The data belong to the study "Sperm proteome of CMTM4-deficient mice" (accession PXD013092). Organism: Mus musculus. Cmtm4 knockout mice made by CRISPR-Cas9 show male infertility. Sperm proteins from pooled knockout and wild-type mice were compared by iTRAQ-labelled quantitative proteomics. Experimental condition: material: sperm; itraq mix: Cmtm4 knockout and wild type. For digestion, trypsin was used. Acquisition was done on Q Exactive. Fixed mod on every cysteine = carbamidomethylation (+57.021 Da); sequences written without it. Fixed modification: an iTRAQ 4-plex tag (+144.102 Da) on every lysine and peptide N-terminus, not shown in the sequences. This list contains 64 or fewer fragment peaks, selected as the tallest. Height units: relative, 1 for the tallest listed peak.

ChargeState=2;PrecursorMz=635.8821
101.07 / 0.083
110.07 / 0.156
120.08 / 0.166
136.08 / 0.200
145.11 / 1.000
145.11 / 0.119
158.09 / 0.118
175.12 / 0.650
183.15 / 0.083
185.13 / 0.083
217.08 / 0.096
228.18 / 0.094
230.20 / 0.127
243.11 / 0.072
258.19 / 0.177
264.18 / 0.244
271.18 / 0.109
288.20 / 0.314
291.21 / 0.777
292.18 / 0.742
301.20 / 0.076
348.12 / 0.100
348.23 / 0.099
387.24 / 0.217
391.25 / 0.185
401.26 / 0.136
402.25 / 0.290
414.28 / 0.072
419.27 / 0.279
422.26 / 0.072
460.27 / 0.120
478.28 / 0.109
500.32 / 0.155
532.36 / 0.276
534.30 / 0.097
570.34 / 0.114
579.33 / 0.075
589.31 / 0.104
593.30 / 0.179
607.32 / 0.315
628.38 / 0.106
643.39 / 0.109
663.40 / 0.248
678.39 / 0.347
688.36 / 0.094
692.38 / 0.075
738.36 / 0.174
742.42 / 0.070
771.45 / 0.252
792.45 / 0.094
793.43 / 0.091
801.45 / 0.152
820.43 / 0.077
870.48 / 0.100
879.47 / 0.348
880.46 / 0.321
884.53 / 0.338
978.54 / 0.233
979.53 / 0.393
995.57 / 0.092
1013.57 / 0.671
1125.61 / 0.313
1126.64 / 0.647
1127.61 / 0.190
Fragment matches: immonium Q (101.07), intact tag (145.11), y1-17 (158.09), y1 (175.12), a1 (230.20), b1 (258.19), y2-17 (271.18), y2 (288.20), b2 (387.24), b3 (500.32), b4 (628.38), y5 (643.39), b5 (742.42), y6 (771.45), b6 (870.48), y7 (884.53), y8 (1013.57)
Call: IEIQNQLLR [0.99]
Molecular formula: C53[13C]3H99N16[15N]O16
Precursor mass error: -2.4 ppm
Matched intensity: 33%
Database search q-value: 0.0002
From protein: Dysferlin (Dysf, Q9ESD7)
Location: 682-690
Organism: Mus musculus
Observed mass: 1269.750 Da
Residues whose order the peaks leave open: none